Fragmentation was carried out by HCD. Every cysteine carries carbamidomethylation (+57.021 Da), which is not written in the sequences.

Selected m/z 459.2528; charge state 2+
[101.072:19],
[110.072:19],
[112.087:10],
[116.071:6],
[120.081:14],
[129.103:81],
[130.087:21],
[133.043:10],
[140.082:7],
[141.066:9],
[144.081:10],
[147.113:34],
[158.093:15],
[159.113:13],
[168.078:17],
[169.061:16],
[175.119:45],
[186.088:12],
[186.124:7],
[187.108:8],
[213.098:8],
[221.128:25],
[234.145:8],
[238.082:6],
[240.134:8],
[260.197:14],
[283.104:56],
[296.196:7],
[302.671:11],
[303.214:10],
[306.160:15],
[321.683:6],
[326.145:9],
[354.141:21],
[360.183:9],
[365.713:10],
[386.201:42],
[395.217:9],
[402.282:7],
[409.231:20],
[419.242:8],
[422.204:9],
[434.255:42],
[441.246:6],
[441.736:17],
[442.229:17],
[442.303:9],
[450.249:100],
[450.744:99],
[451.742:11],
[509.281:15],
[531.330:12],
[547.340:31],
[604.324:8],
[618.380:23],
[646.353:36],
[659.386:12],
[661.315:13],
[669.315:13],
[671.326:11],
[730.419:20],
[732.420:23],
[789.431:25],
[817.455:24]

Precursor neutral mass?
The m/z less the proton mass (1.00728), all multiplied by 2, is 916.491 Da.

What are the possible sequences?
QGNAIMRK - 0.99

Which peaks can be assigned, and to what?
101.072 a1; 112.087 imm(R-NH3); 129.103 y1-H2O; 130.087 y1-NH3; 147.113 y1; 158.093 a2; 168.078 b2-H2O; 169.061 b2-NH3; 186.088 b2; 283.104 b3-NH3; 303.214 y2; 354.141 b4-NH3; 386.201 b7^2; 434.255 y3; 450.249 precursor-H2O^2; 450.744 precursor-NH3^2; 547.340 y4; 618.380 y5; 732.420 y6

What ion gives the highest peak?
m/z: 450.249 | Ion: precursor-H2O^2 | Description: the whole peptide after loss of water

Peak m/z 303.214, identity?
m/z 303.214 is labelled y2, which refers to the last 2 residues (RK), charge 1+.

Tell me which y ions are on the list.
y1, y2, y3, y4, y5 and y6.

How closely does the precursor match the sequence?
Using the theoretical m/z of 459.2529, one obtains an error of -0.2 ppm.